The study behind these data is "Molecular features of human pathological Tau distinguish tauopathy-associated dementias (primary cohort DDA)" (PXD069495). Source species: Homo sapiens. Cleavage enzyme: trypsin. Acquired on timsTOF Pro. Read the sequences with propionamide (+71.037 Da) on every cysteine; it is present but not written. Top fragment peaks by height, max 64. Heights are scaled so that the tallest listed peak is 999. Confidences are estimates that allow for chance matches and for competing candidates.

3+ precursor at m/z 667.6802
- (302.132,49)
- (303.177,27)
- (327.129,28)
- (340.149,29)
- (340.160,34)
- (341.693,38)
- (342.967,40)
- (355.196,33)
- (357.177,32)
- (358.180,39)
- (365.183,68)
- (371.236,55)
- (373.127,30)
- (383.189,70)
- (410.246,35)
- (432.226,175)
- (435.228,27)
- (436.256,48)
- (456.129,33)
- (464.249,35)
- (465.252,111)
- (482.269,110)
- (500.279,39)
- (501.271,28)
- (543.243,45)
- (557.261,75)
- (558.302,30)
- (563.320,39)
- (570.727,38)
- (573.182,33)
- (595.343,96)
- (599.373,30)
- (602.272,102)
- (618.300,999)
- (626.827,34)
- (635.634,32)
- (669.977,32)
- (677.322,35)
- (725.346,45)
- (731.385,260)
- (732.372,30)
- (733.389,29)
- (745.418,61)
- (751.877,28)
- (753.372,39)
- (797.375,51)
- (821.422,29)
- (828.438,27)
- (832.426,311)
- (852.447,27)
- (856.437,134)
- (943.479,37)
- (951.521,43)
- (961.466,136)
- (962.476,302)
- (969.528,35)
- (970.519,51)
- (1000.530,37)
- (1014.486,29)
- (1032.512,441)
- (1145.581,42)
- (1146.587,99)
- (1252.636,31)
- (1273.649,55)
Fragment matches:
303.177 y2 +QR
432.226 y3 +E
618.300 y4 +W
731.385 y5 +L
832.426 y6 +T
961.466 y7 +E
1032.512 y8 +A
1145.581 y9 +I
1273.649 y10 +Q
500.279 b5
856.437 b8 +IDQ
969.528 b9 +I
943.479 y7-H2O
1014.486 y8-H2O
383.189 b4-H2O
482.269 b5-H2O
595.343 b6-H2O
951.521 b9-H2O
1252.636 b12-H2O
302.132 int. AET
357.177 int. IDQ
Putative IDs:
* EIGTVIDQIAETLWEQR, 99%
PTMs: none | Elemental formula: C88H141N23O30 | Monoisotopic mass: 2000.0215 Da | Mass error: -1.3 ppm | Explained intensity: 60% | Backbone bonds with an ion: 10 of 16